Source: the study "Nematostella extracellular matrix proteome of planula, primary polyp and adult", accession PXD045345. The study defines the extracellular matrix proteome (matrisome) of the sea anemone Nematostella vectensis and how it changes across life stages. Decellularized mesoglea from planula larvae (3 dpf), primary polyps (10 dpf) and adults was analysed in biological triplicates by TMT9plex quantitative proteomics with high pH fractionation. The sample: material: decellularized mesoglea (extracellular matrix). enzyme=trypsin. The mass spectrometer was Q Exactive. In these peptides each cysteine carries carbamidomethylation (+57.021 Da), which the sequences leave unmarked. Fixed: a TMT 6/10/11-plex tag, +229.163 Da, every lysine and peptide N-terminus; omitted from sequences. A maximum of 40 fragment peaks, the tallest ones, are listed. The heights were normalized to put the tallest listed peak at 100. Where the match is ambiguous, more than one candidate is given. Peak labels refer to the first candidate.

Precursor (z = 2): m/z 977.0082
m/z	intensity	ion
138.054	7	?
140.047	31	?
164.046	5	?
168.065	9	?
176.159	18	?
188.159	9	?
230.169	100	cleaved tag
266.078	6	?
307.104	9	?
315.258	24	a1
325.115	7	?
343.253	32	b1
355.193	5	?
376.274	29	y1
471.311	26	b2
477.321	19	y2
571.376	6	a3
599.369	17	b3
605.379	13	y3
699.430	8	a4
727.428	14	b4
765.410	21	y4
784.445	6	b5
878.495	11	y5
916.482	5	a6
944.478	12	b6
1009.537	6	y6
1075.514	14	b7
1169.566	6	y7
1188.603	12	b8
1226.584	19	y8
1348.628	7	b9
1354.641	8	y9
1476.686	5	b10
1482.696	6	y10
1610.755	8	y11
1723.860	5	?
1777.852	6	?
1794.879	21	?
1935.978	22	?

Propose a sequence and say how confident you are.
IQQQGCMLCQTK
Confidence: 0.99
Not ruled out: none close

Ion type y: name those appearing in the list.
y1, y2, y3, y4, y5, y6, y7, y8, y9, y10 and y11.

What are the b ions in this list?
b1, b2, b3, b4, b5, b6, b7, b8, b9 and b10.

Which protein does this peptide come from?
Protein XRP2 (NEMVEDRAFT_v1g171129, A7SJ71), residues 250 to 261.

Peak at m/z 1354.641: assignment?
That peak, m/z 1354.641, is y9: the last 9 residues (QGCMLCQTK), charge 1+.